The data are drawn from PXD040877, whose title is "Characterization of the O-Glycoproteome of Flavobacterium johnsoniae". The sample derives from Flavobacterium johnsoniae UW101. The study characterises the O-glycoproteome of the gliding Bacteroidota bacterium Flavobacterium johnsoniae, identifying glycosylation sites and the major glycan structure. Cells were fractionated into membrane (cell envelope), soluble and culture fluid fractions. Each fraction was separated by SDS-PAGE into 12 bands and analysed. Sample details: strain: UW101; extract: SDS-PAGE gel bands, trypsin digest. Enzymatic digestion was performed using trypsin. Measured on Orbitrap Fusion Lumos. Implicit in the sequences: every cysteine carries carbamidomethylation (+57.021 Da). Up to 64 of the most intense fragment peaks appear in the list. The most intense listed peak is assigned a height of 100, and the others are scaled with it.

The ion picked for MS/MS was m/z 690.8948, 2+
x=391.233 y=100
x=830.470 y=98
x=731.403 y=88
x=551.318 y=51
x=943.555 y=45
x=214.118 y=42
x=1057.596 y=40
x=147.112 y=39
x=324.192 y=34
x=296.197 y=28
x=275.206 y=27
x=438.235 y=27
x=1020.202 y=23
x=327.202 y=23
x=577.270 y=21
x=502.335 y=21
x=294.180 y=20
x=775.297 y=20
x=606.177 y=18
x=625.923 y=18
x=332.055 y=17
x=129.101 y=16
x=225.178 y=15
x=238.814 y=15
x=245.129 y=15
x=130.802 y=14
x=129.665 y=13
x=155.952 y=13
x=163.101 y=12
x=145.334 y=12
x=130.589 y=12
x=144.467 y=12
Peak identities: 830.47 -> y(7), 731.40 -> y(6), 551.32 -> b(5), 943.56 -> y(8), 214.12 -> internal-VN, 1057.60 -> y(9), 147.11 -> y(1), 324.19 -> b(3), 296.20 -> a(3), 275.21 -> y(2), 438.24 -> b(4), 327.20 -> internal-LVN, 502.34 -> y(4), 129.10 -> y(1)-H2O
Leading candidate: [-17.0265]-QLVNLVNDNIKK
Match confidence: secure
Chemical formula: C61H105N17O19; Theoretical neutral mass: 1379.7773 Da; Matched intensity: 61%; Source protein: Cell division protein FtsX (ftsX, A5FMG4); Position in protein: 151-162; Taxon: Flavobacterium johnsoniae; Measured neutral mass: 1379.775 Da; Residues the ladder does not order: Q1-V3, N7-D8, N9-I10